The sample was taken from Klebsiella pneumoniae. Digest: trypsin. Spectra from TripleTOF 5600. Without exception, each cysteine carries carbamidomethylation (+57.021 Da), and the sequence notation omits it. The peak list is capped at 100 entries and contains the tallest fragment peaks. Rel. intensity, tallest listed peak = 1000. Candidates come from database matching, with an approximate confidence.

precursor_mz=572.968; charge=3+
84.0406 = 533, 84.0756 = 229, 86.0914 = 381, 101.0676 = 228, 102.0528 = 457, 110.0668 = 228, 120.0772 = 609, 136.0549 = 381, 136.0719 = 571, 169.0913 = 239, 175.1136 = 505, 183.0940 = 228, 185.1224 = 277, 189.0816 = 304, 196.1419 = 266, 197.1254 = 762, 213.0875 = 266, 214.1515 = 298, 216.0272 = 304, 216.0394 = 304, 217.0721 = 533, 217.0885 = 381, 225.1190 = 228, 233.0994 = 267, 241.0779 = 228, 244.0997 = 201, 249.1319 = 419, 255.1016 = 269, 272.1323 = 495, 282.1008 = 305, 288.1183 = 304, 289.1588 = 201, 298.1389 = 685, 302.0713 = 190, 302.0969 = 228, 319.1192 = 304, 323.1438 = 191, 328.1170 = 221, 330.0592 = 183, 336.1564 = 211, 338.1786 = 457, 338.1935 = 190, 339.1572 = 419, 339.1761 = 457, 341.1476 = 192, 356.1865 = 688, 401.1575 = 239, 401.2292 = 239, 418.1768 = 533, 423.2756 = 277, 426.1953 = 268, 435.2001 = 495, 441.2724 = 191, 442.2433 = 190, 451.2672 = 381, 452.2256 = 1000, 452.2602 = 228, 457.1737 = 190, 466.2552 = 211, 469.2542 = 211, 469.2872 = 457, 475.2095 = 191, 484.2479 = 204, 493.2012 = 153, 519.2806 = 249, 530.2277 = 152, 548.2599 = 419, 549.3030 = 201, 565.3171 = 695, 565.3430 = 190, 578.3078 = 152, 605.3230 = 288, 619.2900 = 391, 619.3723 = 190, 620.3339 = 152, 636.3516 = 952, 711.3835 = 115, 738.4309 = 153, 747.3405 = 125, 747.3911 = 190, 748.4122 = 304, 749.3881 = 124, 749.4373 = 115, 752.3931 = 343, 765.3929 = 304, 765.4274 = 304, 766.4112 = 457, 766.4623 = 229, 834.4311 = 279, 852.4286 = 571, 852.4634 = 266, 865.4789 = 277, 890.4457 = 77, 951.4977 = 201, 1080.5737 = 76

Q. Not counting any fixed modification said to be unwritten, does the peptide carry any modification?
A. Modifications to report: none.

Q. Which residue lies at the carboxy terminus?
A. Arginine (R)

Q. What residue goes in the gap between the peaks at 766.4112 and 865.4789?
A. A gap of 99.0677 fits valine (V), residue mass 99.0684.

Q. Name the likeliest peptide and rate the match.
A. QINLPAEVSEAIYNR (confidence 99%)

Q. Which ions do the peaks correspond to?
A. 289.1588 -> y2 | 452.2256 -> y3 | 565.3171 -> y4 | 636.3516 -> y5 | 765.3929 -> y6 | 852.4286 -> y7 | 951.4977 -> y8 | 356.1865 -> b3 | 766.4112 -> b7 | 865.4789 -> b8 | 272.1323 -> y2-17 | 435.2001 -> y3-17 | 747.3911 -> y6-18 | 225.1190 -> b2-17 | 338.1786 -> b3-18 | 451.2672 -> b4-18 | 549.3030 -> b5-17 | 620.3339 -> b6-17 | 748.4122 -> b7-18 | 749.3881 -> b7-17 | 214.1515 -> a2 | 288.1183 -> int. SEA | 298.1389 -> int. PAE